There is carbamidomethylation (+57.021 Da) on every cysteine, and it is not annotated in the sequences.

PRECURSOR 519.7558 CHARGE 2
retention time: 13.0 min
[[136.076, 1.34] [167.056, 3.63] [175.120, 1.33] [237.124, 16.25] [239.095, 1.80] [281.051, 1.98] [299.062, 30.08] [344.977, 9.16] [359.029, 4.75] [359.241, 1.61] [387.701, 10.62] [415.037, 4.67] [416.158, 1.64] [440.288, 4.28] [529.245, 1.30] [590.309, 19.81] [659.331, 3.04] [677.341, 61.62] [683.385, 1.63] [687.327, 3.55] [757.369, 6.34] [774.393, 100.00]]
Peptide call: TYPSACIAR, high
Chemical formula: C44H71N13O14S | Theoretical neutral mass: 1037.4964 Da | Share of listed intensity explained: 77% | Backbone bonds with an ion: 5 of 8 | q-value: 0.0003 | Residues whose order the peaks leave open: T1-Y2, A5-C6, I7-A8
Marked peaks:
[[136.076, 1.34] [immonium Y] [167.056, 3.63] [?] [175.120, 1.33] [y1] [237.124, 16.25] [a2] [239.095, 1.80] [?] [281.051, 1.98] [?] [299.062, 30.08] [?] [344.977, 9.16] [?] [359.029, 4.75] [?] [359.241, 1.61] [y3] [387.701, 10.62] [y7^2+] [415.037, 4.67] [?] [416.158, 1.64] [int(PSAC)] [440.288, 4.28] [?] [529.245, 1.30] [int(PSACI)] [590.309, 19.81] [y5] [659.331, 3.04] [y6-H2O] [677.341, 61.62] [y6] [683.385, 1.63] [?] [687.327, 3.55] [?] [757.369, 6.34] [y7-NH3] [774.393, 100.00] [y7]]

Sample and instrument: The protease here was trypsin.